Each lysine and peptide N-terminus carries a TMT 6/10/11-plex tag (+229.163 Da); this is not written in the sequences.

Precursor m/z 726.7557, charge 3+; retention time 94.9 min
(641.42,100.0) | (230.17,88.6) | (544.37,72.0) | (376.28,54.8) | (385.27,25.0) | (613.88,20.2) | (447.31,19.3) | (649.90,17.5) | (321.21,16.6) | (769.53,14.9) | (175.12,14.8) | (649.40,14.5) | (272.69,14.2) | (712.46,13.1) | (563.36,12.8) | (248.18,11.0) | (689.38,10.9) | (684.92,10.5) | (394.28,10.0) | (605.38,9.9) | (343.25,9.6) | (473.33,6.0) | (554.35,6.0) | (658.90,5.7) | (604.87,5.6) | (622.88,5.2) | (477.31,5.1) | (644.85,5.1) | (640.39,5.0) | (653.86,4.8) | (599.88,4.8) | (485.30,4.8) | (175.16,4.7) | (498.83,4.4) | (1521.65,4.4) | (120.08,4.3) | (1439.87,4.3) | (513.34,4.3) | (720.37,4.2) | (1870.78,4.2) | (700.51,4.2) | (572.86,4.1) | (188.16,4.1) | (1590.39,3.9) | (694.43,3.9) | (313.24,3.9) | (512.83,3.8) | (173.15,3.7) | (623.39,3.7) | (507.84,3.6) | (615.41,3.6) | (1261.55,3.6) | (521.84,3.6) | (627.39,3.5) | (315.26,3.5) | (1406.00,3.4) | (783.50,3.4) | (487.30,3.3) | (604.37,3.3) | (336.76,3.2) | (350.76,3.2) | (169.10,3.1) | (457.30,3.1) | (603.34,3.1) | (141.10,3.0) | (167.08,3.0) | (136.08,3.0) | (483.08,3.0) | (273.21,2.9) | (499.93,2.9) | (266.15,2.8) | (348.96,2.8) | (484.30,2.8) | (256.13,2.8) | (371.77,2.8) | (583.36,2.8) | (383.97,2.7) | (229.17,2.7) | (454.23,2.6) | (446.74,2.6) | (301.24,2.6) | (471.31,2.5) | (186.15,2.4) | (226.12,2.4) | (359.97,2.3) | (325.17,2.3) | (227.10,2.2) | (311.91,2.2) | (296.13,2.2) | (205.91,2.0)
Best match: IKS(+79.97)PSATTAAAPPAK - 0.85; alternatively IKSPS(+79.97)ATTAAAPPAK - 0.15
Modified residues: phosphorylation on S3 | Elemental formula: C86[13C]12H168N20[15N]3O29P | Theoretical neutral mass: 2177.2430 Da | Precursor error: +1.1 ppm | Intensity explained: 70% | Bond coverage: 8 of 14 | Observed mass: 2177.245 Da
What each peak is, assuming the first: 376.28 y1, 447.31 y2, 544.37 y3, 272.69 y3^2, 641.42 y4, 321.21 y4^2, 712.46 y5, 783.50 y6, 343.25 b1, 700.51 b2, 350.76 b2^2, 769.53 b3-H3PO4, 385.27 b3-H3PO4^2, 477.31 b5-H3PO4^2, 512.83 b6-H3PO4^2, 563.36 b7-H3PO4^2, 603.34 b7-H2O^2, 613.88 b8-H3PO4^2, 653.86 b8-H2O^2, 649.40 b9-H3PO4^2, 689.38 b9-H2O^2, 684.92 b10-H3PO4^2, 1439.87 b11-H3PO4, 315.26 a1, 141.10 AP-CO internal, 169.10 AP internal, 256.13 PSA internal, 266.15 APP internal, 230.17 tag ion, 513.34 b6-H3PO4^2 M+1, 649.90 b9-H3PO4^2 M+1

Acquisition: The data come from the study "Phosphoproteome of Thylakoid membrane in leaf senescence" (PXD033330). The sample is from Arabidopsis thaliana. The study asks how the thylakoid kinase STN7 affects leaf senescence in Arabidopsis. Thylakoid membrane proteomes and phosphoproteomes from wild type and stn7 mutant leaves across senescence were compared using 6-plex TMT labelling, with all conditions mixed in each run. Conditions of this sample: material: leaf thylakoid membrane; extract: phosphopeptides (Fe3+-NTA IMAC enrichment); fraction: 03. The digest was prepared with trypsin. MS instrument: Q Exactive.